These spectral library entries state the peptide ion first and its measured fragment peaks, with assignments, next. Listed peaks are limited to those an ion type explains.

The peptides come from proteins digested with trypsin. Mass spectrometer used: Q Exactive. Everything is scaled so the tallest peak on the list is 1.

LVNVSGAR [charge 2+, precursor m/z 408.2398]
175.1193[0.146] (y1)
185.1650[0.610] (a2)
213.1617[0.068] (b2)
214.1207[0.066] (int. VN)
303.1767[0.077] (y3)
327.2054[0.079] (b3)
390.2109[0.331] (y4)
489.2773[0.126] (y5)
586.2950[0.139] (y6-NH3)
603.3221[1.000] (y6)
702.3876[0.109] (y7)
Confidence: 99%

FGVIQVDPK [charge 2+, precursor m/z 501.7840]
70.0658[0.292] (imm(P))
72.0815[0.844] (imm(V))
84.0450[0.121] (imm(Q-NH3))
84.0813[0.087] (imm(K-NH3))
86.0970[0.985] (imm(L/I))
101.0713[0.200] (imm(Q))
120.0810[1.000] (imm(F))
129.1024[0.263] (y1-H2O)
130.0860[0.044] (y1-NH3)
147.1127[0.247] (y1)
177.1024[0.053] (a2)
205.0969[0.358] (b2)
226.1535[0.046] (y2-H2O)
242.1500[0.059] (int. IQ)
244.1655[0.952] (y2)
304.1653[0.154] (b3)
586.3168[0.057] (y5)
699.4016[0.193] (y6)
855.5000[0.068] (y8)
Confidence: 99%

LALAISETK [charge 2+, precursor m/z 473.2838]
74.0606[0.069] (imm(T))
84.0448[0.078] (imm(E-H2O))
84.0812[0.092] (imm(K-NH3))
86.0969[1.000] (imm(L/I))
102.0551[0.066] (imm(E))
129.1024[0.211] (y1-H2O)
130.0862[0.076] (y1-NH3)
147.1131[0.094] (y1)
157.1331[0.158] (a2)
185.1281[0.167] (b2)
298.2123[0.020] (b3)
577.3204[0.024] (y5)
648.3541[0.072] (y6)
761.4345[0.032] (y7)
832.4759[0.028] (y8)
Confidence: 99%

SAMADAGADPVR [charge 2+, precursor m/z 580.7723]
104.0534[1.000] (imm(M))
131.0813[0.205] (a2)
159.0760[0.260] (b2)
175.1190[0.173] (y1)
200.1029[0.433] (int. AGA)
371.2372[0.403] (y3)
614.3237[0.193] (y6)
800.3805[0.228] (y8)
871.4236[0.178] (y9)
Confidence: 99%